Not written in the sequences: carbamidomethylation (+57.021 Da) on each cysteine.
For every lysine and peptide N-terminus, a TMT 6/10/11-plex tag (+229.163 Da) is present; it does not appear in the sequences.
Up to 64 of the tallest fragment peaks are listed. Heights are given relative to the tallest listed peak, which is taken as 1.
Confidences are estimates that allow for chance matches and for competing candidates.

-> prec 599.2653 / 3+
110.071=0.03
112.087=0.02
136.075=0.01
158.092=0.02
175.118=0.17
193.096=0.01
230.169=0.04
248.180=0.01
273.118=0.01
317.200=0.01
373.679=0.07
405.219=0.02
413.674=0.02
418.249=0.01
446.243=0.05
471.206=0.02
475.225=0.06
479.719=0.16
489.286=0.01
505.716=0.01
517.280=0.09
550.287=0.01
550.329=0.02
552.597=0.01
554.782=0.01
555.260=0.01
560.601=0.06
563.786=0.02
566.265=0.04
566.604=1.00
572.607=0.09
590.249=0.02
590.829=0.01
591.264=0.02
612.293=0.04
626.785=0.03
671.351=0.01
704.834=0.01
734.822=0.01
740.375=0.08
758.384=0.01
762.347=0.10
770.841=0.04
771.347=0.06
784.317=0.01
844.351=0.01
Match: SEAPGS[+79.9663]PDRDGGADR - 0.99
Modifications: phosphorylation on S6; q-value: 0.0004; Protein: Histone-lysine N-methyltransferase 2C (kmt2d, A0A8M3B696); Protein positions: 1090-1104; Organism: Danio rerio; Measured neutral mass: 1794.774 Da
Matched peaks: 175.118 is y1+, 475.225 is y5+, 590.249 is y6+, 373.679 is y7++, 479.719 is y9++, 317.200 is b1+, 446.243 is b2+, 517.280 is b3+, 671.351 is b5+, 158.092 is y1-NH3+, 273.118 is y2-NH3+, 844.351 is y8-NH3+, 471.206 is y9-NH3++, 591.264 is y12-H3PO4++, 626.785 is y13-H3PO4++, 740.375 is b6-H3PO4+, 554.782 is b9-H3PO4++, 612.293 is b10-H3PO4++, 704.834 is b13-H3PO4++, 762.347 is b14-H3PO4++, 418.249 is a2+, 489.286 is a3+, 566.604 is parent-H3PO4+++, 112.087 is immonium R-NH3, 230.169 is whole tag

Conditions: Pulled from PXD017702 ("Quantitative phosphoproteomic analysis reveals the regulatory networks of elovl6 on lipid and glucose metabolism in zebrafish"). The sample derives from Danio rerio. Digest: trypsin. For these measurements the instrument was Q Exactive Plus and fragmentation was done by HCD.